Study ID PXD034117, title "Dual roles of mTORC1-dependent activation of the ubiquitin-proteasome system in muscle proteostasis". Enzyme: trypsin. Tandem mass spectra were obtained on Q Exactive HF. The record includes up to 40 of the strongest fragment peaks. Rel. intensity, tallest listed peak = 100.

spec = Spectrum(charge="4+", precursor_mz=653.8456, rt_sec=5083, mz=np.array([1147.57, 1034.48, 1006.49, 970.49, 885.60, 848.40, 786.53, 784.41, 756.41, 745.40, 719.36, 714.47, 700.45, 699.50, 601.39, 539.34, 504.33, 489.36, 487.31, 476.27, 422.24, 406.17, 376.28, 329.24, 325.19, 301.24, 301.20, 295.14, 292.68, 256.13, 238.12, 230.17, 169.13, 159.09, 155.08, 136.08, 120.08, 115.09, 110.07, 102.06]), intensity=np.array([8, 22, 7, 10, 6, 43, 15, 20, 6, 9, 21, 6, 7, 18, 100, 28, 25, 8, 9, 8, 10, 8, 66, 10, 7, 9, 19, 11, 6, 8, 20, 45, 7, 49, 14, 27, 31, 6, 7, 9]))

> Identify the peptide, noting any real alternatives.
1. (tmt)-VM(ox)AGDEWLFEGPGTYIPQK(tmt)	0.99

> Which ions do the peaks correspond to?
- 102.06: imm E
- 120.08: imm F
- 136.08: imm Y
- 155.08: internal GP
- 159.09: imm W
- 230.17: whole tag
- 238.12: internal PGT-18
- 256.13: internal PGT
- 292.68: y3-17^2
- 301.20: y3^2
- 301.24: a1
- 329.24: b1
- 376.28: y1
- 476.27: b2
- 487.31: y2-17
- 504.33: y2
- 601.39: y3
- 714.47: y4
- 719.36: b5
- 784.41: b6-64
- 848.40: b6
- 970.49: b7-64
- 1006.49: a7
- 1034.48: b7
- 1147.57: b8

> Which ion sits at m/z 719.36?
m/z: 719.36 | Ion: b5 | Description: the first 5 residues (VMAGD), charge 1+